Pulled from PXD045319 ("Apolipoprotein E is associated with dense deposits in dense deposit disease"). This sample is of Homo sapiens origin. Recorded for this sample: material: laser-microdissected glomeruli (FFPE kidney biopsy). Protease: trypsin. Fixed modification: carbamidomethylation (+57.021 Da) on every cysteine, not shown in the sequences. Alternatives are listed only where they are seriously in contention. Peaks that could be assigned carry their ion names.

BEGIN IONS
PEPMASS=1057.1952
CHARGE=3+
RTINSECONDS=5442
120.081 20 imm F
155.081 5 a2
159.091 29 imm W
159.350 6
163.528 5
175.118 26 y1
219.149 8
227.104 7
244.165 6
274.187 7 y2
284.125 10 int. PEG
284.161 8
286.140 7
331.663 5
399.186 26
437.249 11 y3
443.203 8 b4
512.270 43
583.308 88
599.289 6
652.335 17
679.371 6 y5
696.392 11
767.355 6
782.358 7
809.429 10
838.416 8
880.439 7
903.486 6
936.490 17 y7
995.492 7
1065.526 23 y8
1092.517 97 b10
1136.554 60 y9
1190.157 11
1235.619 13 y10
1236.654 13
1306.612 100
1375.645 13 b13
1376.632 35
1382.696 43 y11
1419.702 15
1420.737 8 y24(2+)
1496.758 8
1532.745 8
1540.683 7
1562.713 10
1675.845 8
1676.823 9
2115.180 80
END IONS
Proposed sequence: [Gln->pyro-Glu]-QAM[Oxidation]LGQVHEVPEGWLIFVAEQEELYVR (almost certain)
Modifications: cyclisation to pyroglutamate on the N-terminus and oxidation on M3; Mass error: +1.5 ppm; Matched intensity: 40%; Cleavages seen: 13 of 26; Order not fixed by the main ion series: Q1-M3, G5-V10, P11-G13, W14-I16, Q21-E22, E23-L24